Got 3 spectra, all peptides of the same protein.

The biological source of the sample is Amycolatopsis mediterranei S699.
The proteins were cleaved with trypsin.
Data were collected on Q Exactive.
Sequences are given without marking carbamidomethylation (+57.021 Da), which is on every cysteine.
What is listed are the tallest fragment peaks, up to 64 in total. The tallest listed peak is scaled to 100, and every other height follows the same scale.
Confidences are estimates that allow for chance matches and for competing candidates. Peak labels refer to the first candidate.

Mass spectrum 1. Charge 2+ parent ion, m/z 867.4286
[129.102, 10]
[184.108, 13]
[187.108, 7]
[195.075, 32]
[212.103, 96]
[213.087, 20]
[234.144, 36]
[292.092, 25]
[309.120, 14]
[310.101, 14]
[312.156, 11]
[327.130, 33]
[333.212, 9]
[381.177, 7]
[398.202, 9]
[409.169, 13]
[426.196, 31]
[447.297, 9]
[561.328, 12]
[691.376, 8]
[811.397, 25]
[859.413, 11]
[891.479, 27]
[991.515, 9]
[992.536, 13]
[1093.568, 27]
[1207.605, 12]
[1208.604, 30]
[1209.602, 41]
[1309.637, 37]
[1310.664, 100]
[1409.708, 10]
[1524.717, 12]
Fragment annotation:
m/z 212.103: b2
m/z 234.144: y2
m/z 327.130: b3
m/z 195.075: b2-NH3
m/z 426.196: b4
m/z 213.087: int. PD
m/z 310.101: b3-NH3
m/z 309.120: b3-H2O
m/z 409.169: b4-NH3
m/z 184.108: a2
m/z 1207.605: y11
m/z 561.328: y5
m/z 312.156: int. PDV
m/z 129.102: y1-H2O
m/z 398.202: a4
m/z 333.212: y3
m/z 187.108: int. VS
Ranking: {"NPDVTDTTSLEDLVSK": 0.99}

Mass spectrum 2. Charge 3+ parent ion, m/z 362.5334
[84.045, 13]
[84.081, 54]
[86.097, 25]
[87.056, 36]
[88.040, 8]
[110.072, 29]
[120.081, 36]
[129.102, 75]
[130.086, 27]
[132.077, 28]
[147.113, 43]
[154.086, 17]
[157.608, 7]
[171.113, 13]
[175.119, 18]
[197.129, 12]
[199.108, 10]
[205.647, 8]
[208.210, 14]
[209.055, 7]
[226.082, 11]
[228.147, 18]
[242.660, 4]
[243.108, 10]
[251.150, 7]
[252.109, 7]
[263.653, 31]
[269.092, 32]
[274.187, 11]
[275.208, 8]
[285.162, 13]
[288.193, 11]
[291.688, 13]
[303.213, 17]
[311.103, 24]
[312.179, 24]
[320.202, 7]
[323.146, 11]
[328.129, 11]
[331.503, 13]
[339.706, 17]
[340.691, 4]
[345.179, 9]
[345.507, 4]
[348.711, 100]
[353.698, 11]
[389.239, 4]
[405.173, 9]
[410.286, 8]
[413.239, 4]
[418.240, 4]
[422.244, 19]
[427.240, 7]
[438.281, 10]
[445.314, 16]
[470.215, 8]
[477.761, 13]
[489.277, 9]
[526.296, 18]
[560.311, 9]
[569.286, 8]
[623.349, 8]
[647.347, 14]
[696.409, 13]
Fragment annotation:
m/z 348.711: y7^2+
m/z 129.102: y1-H2O
m/z 84.081: immonium K-NH3
m/z 147.113: y1
m/z 87.056: a1
m/z 120.081: immonium F
m/z 110.072: immonium H
m/z 130.086: y1-NH3
m/z 422.244: y8^2+
m/z 445.314: y4
m/z 84.045: immonium Q-NH3
m/z 477.761: y9-NH3^2+
m/z 291.688: y5^2+
m/z 696.409: y7
m/z 226.082: b2-NH3
m/z 323.146: int. GGHA
m/z 243.108: b2
m/z 275.208: y2
m/z 252.109: int. GGH
m/z 320.202: y6^2+
Ranking: {"NQFGGHAVKK": 0.99}

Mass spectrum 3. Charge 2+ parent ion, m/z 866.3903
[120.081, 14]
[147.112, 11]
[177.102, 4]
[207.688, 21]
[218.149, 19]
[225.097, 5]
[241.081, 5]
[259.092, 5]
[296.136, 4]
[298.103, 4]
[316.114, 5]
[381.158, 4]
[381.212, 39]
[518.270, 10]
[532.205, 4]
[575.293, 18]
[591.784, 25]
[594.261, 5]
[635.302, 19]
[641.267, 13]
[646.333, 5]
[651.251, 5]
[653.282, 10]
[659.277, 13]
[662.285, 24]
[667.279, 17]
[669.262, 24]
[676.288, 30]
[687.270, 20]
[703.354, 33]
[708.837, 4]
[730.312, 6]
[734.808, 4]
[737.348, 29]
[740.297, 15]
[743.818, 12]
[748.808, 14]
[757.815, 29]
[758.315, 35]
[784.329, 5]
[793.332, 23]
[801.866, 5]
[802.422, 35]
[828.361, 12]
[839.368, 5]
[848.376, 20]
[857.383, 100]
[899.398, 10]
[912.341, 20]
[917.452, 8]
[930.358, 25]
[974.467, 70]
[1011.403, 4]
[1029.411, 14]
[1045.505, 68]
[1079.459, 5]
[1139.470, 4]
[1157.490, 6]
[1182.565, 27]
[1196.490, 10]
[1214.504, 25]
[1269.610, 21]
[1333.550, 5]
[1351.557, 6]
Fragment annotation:
m/z 857.383: prec-H2O^2+
m/z 974.467: y10
m/z 1045.505: y11
m/z 381.212: y3
m/z 802.422: y8
m/z 758.315: b7
m/z 703.354: y7
m/z 676.288: b14^2+
m/z 757.815: b15^2+
m/z 737.348: y15^2+
m/z 1182.565: y12
m/z 1214.504: b13
m/z 591.784: y12^2+
m/z 930.358: b9
m/z 669.262: b6-H2O
m/z 793.332: b16^2+
m/z 1269.610: y13
m/z 687.270: b6
m/z 912.341: b9-H2O
m/z 218.149: y2
m/z 635.302: y13^2+
m/z 575.293: y5
m/z 667.279: b14-H2O^2+
m/z 740.297: b7-H2O
m/z 1029.411: b10
m/z 748.808: b15-H2O^2+
m/z 120.081: immonium F
m/z 659.277: a6
m/z 147.112: y1
m/z 518.270: y4
m/z 1196.490: b13-H2O
m/z 917.452: y9
m/z 1157.490: b12
m/z 1351.557: b14
m/z 730.312: a7
m/z 241.081: b2-H2O
m/z 316.114: b3
m/z 225.097: int. SH
m/z 784.329: b16-H2O^2+
m/z 801.866: y16^2+
m/z 1333.550: b14-H2O
m/z 259.092: b2
m/z 646.333: y6
m/z 1011.403: b10-H2O
m/z 1139.470: b12-H2O
m/z 298.103: b3-H2O
m/z 296.136: int. SHA
m/z 708.837: y14^2+
m/z 532.205: b5-H2O
Ranking: {"EEGFSHAGDVGAGHYAK": 0.99}

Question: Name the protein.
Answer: 6-phosphogluconate dehydrogenase-like protein (RAM_00015, A0A9R0NQ06).

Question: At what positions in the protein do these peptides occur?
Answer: NPDVTDTTSLEDLVSK (32-47), EEGFSHAGDVGAGHYAK (150-166), NQFGGHAVKK (283-292).

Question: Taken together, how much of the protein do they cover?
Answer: The protein has 295 residues and they cover 43 of them (15%).